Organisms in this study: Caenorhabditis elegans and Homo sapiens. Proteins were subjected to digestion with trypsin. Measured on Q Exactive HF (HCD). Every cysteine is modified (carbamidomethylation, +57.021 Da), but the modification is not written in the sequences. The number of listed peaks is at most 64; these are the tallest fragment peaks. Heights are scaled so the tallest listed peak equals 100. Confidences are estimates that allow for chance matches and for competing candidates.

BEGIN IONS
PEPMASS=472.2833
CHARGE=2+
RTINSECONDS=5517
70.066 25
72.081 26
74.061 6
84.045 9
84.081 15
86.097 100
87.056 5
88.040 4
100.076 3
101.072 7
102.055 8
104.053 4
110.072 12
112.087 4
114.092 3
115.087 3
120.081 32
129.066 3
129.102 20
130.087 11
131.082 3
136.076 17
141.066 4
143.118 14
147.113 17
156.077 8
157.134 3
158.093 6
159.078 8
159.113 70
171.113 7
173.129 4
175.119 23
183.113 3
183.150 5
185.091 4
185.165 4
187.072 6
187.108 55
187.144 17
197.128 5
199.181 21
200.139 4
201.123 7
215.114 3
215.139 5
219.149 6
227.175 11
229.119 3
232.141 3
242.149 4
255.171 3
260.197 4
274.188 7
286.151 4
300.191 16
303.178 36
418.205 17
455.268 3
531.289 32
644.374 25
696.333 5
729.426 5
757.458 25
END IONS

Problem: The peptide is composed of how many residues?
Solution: Length: 9 residues.

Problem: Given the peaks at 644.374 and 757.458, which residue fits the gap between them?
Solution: Observed 113.084, residue mass 113.084, matched to leucine or isoleucine (L/I).

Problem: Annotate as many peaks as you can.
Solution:
mz,ion
86.097,imm(L/I)
159.113,a(2)
187.108,b(2)
303.178,y(3)
531.289,y(5)
72.081,imm(V)
757.458,y(7)
644.374,y(6)
175.119,y(1)
199.181,internal LL-CO
418.205,y(4)
300.191,b(3)
227.175,internal LL
159.078,internal DA-CO
101.072,internal AG-CO
201.123,internal LD-CO
158.093,y(1)-NH3
187.072,internal DA
112.087,imm(R-NH3)
286.151,y(3)-NH3
88.040,imm(D)
129.066,internal AG
232.141,y(2)
215.114,y(2)-NH3
229.119,internal LD

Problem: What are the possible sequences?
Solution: SVLLLDAGR
Assignment confidence: confident, 99%

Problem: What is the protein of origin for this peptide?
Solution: Ubiquinone biosynthesis monooxygenase COQ6, mitochondrial (coq-6, O01884, Caenorhabditis elegans), residues 46 to 54.

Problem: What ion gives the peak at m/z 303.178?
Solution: For m/z 303.178, the assignment is y(3): the last 3 residues (AGR), charge 1+.